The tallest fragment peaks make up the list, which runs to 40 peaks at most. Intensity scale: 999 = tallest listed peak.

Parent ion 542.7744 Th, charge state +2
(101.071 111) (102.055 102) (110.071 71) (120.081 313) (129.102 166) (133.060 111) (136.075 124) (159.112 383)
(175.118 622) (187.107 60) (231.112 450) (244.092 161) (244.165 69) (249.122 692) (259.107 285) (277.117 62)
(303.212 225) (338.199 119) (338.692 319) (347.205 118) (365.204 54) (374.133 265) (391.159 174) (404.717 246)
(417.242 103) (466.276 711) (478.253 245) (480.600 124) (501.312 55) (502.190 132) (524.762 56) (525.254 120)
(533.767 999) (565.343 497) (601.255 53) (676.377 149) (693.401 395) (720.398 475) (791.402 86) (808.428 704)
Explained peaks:
- imm. Q, 101.071
- a1, 102.055
- imm. F, 120.081
- imm. Y, 136.075
- y1, 175.118
- int(DQ), 244.092
- a2, 249.122
- b2-H2O, 259.107
- b2, 277.117
- y2, 303.212
- y5-NH3++, 338.692
- y5++, 347.205
- b3-H2O, 374.133
- int(FDQ), 391.159
- y6++, 404.717
- y3, 466.276
- y7++, 478.253
- b4-H2O, 502.190
- prec-H2O++, 533.767
- y4, 565.343
- b5-H2O, 601.255
- y5-NH3, 676.377
- y5, 693.401
- y6-NH3, 791.402
- y6, 808.428
Call: EFDQVYKR (confidence 0.99)
Modified residues: none
Monoisotopic mass: 1083.5349 Da
Explained intensity: 76%
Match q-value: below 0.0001
Residues the ladder does not order: none

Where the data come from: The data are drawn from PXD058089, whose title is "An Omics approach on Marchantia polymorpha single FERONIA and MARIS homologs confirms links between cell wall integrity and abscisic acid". Organism(s): Marchantia polymorpha. Conditions of this sample: run type: fraction series; material: thallus with rhizoids; pooled conditions: Tak-1, Tak-2, Mpfer-1, Mpmri-1; extract: strong cation exchange fractionation; fraction: SCX fraction 8. Proteolysis: trypsin. Instrument = Q Exactive Plus; fragmentation = HCD.